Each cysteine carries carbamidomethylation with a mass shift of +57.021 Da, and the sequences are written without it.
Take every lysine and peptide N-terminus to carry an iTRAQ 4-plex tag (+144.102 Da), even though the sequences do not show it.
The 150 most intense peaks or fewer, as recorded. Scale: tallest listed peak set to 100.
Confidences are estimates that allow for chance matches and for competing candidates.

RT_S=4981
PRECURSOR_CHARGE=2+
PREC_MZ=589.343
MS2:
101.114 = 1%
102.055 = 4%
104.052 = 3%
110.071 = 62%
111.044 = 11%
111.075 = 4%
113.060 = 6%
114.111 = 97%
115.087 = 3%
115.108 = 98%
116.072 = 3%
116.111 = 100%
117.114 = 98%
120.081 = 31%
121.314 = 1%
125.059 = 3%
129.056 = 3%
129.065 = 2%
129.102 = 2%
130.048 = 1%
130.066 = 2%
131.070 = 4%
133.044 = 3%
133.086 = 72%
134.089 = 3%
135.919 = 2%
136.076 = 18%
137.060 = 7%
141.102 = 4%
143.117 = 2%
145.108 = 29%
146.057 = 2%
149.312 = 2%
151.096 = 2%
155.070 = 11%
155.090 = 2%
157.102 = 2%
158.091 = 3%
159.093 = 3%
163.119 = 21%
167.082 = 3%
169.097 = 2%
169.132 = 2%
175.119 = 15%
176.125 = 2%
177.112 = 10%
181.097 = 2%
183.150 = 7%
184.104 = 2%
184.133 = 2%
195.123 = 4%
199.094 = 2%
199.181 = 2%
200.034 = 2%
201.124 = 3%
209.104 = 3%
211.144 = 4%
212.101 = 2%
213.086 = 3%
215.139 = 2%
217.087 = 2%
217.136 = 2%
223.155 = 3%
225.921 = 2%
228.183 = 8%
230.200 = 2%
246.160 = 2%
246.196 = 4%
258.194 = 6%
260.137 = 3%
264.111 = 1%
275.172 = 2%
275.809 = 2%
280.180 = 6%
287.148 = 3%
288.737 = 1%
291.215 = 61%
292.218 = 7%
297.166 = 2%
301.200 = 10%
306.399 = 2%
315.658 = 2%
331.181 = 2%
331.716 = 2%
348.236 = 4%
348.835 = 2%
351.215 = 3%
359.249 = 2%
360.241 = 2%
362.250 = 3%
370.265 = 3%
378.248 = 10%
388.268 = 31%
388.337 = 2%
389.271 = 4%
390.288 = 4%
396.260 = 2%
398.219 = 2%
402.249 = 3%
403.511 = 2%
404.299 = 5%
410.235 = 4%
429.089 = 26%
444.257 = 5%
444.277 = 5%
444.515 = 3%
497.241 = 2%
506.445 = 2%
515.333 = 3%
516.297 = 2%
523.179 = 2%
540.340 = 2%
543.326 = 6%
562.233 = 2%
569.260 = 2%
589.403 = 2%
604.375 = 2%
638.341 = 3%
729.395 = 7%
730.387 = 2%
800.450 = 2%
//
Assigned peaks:
  102.055 Imm-E
  114.111 tag reporter
  115.108 tag reporter
  116.111 tag reporter
  117.114 tag reporter
  145.108 tag ion
  230.200 a1
  258.194 b1
  291.215 y1
  292.218 y1 13C
  360.241 y2-H2O
  378.248 y2
  444.257 b3
  515.333 a4
  543.326 b4
  729.395 b5
  800.450 b6
First choice: IGEVWASK (fairly high); alternatively IQERESK (very low)
Mods: only the fixed ones | Matched intensity: 49% | From protein: Protein ELYS (AHCTF1, Q8WYP5) | Location: 1062-1069 | Protein's organism: Homo sapiens | Measured neutral mass: 1176.671 Da | Stretches of unproven order: G2-E3

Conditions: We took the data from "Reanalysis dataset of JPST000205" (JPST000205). Sampled organism(s): Homo sapiens. The sample: strain: HCT116; material: cells; health: colorectal cancer; itraq mix: metastatic clone (116, 117) vs non-metastatic parent clone (114, 115). Protein digestion was performed with trypsin. MS instrument: LTQ Orbitrap Velos.